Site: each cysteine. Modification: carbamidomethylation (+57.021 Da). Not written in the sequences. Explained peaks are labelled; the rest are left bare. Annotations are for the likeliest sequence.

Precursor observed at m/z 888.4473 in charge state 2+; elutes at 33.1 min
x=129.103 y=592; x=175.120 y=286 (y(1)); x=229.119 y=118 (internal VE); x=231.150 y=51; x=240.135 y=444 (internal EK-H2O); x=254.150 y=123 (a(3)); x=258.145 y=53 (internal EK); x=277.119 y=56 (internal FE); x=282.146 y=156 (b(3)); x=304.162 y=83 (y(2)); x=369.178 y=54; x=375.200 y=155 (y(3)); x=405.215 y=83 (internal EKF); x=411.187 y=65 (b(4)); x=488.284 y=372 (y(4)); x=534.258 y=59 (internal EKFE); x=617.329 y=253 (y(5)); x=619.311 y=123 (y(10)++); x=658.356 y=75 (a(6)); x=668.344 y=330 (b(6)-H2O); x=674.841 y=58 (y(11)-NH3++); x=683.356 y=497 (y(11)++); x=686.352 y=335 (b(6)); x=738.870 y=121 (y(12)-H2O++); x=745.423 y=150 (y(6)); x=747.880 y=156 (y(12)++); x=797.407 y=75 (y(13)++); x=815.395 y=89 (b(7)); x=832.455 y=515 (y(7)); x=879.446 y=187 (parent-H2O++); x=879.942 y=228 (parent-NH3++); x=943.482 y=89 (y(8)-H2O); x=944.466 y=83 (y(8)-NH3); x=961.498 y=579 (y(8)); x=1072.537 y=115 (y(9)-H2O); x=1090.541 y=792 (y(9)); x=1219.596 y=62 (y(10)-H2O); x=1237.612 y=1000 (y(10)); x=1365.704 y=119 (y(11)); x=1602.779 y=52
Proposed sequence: [Gln->pyro-Glu]-QAVEKFEESKELAER
Estimated probability: 0.99
Modifications: cyclisation to pyroglutamate on the N-terminus

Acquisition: Taxonomy: Homo sapiens. Proteins were cut into peptides with trypsin. Acquired with HCD fragmentation.